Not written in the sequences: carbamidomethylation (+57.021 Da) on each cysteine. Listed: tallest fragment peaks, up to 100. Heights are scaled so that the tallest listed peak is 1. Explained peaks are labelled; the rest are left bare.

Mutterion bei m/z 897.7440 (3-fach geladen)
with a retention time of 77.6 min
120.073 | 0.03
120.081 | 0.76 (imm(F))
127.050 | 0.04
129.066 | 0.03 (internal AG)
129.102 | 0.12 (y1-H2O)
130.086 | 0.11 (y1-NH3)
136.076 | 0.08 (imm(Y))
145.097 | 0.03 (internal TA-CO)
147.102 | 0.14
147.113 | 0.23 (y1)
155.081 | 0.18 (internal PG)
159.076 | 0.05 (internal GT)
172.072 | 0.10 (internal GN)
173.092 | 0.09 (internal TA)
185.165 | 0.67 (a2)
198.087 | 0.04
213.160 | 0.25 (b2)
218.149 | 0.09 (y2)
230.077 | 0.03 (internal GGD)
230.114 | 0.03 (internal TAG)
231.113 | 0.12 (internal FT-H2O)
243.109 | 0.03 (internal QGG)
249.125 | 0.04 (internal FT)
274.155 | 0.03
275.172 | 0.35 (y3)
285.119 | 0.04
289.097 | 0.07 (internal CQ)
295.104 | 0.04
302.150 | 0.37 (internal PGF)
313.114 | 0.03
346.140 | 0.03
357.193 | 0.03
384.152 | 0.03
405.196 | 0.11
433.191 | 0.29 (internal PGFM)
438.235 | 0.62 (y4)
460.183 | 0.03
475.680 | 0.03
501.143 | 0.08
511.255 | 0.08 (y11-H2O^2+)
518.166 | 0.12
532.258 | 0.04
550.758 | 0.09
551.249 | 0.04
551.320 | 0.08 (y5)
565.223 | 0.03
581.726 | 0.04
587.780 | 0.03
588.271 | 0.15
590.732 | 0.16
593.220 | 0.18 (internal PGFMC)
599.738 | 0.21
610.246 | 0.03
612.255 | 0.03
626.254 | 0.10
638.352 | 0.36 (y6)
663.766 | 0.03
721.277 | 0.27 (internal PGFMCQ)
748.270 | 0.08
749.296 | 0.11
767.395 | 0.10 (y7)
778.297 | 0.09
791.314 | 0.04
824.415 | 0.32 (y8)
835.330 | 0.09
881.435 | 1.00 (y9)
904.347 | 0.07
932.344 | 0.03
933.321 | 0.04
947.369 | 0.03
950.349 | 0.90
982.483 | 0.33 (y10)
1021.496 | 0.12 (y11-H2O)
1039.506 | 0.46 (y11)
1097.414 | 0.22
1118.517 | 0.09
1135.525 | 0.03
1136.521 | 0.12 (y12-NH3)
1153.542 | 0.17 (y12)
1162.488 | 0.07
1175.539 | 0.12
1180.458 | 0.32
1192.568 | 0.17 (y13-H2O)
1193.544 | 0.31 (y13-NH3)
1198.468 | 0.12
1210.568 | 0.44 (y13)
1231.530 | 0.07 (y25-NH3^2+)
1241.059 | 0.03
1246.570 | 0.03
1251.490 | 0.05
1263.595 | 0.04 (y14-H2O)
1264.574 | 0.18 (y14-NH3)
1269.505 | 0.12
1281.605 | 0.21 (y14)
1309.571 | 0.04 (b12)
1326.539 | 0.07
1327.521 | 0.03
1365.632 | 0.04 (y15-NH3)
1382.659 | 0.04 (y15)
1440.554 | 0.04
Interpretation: VIPGFMCQGGDFTAGNGTGGESIYGAK
Est. probability: 99%
Other possibilities: none in contention
Intensity explained: 68%
Cleavages seen: 16 of 26
Protein: Peptidyl-prolyl cis-trans isomerase (CYP, P21568)
Residues: 63-89
Order not shown by the fragments: V1-I2, P3-F12

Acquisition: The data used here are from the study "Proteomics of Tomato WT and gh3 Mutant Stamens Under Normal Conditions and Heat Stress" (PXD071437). Source organism: Solanum lycopersicum. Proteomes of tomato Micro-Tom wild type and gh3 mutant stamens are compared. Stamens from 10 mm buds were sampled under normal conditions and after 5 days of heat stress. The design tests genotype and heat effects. Digestion enzyme: trypsin. Analysis was carried out on Q Exactive.